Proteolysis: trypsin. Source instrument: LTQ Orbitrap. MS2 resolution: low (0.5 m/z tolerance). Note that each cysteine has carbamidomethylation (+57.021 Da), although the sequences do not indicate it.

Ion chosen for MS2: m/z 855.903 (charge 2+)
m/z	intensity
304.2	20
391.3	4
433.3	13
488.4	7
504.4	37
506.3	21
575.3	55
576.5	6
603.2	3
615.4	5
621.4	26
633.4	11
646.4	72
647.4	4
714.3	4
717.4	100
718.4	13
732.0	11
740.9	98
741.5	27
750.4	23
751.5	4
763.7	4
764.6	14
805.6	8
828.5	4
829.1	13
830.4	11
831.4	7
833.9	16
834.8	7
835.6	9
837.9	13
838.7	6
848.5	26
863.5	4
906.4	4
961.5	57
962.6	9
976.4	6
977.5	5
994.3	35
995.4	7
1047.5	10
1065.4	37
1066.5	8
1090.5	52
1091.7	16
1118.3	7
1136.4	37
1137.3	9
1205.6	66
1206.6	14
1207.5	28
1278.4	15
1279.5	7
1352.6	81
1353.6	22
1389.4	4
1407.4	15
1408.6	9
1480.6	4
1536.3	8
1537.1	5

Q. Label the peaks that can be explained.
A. {"y(2) +ER": 304.2, "y(3) +E": 433.3, "y(4) +A": 504.4, "y(5) +A": 575.3, "y(6) +A": 646.4, "y(7) +A": 717.4, "y(8) +M": 848.5, "y(9) +L": 961.5, "y(10) +E": 1090.5, "y(11) +D": 1205.6, "y(12) +F": 1352.6, "y(13) +K": 1480.6, "y(13)++": 740.9, "y(14)++ +E": 805.6, "b(4)": 506.3, "b(5) +D": 621.4, "b(6) +E": 750.4, "b(7) +L": 863.5, "b(8) +M": 994.3, "b(9) +A": 1065.4, "b(10) +A": 1136.4, "b(11) +A": 1207.5, "b(12) +A": 1278.4, "b(13) +E": 1407.4, "y(8)-H2O": 830.4, "b(4)-H2O": 488.4, "b(8)-H2O": 976.4, "b(9)-H2O": 1047.5, "b(10)-H2O": 1118.3, "y(13)-H2O++ or b(6)-H2O": 732.0, "y(5) isotope": 576.5, "y(6) isotope": 647.4, "y(7) isotope": 718.4, "b(6) isotope": 751.5, "y(9) isotope": 962.6, "b(8) isotope": 995.4, "b(9) isotope": 1066.5, "y(10) isotope": 1091.7, "b(10) isotope": 1137.3, "y(11) isotope": 1206.6, "b(12) isotope": 1279.5, "y(12) isotope": 1353.6, "b(13) isotope": 1408.6}

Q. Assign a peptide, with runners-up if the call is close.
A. TEKFDELMAAAAEER
Assignment confidence: very high, 99%

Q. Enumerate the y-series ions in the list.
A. y2, y3, y4, y5, y6, y7, y8, y9, y10, y11, y12, y13 and y14.

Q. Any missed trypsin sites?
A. Yes; the enzyme missed 1, after K3.